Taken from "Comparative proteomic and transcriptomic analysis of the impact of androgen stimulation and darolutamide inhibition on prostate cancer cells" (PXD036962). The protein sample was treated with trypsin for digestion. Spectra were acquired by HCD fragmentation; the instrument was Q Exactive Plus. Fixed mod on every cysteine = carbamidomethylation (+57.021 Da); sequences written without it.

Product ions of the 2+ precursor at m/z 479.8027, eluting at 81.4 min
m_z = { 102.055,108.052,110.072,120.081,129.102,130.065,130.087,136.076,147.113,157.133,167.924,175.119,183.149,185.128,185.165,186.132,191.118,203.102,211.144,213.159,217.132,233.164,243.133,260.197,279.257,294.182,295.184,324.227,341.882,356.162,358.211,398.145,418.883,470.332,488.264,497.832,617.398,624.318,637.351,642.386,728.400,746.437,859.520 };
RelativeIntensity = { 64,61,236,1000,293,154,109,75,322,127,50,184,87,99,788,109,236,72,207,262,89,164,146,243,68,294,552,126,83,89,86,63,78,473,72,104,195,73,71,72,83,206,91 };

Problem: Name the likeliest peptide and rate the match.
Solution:
1. VLEFPLLK, probability 0.99

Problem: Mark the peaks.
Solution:
| m/z | ion |
|---|---|
| 147.113 | y1 +K |
| 260.197 | y2 +L |
| 470.332 | y4 +PL |
| 617.398 | y5 +F |
| 746.437 | y6 +E |
| 859.520 | y7 +L |
| 213.159 | b2 +VL |
| 129.102 | y1-18 |
| 130.087 | y1-17 |
| 185.165 | a2 |
| 183.149 | internal-PL-28 |
| 211.144 | internal-PL |
| 243.133 | internal-LE |
| 324.227 | internal-PLL |
| 358.211 | internal-FPL |
| 102.055 | immonium E |
| 120.081 | immonium F |

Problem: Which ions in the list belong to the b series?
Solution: b2.

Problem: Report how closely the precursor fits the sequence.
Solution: By calculation the m/z is 479.8022, which means an error of +1.0 ppm.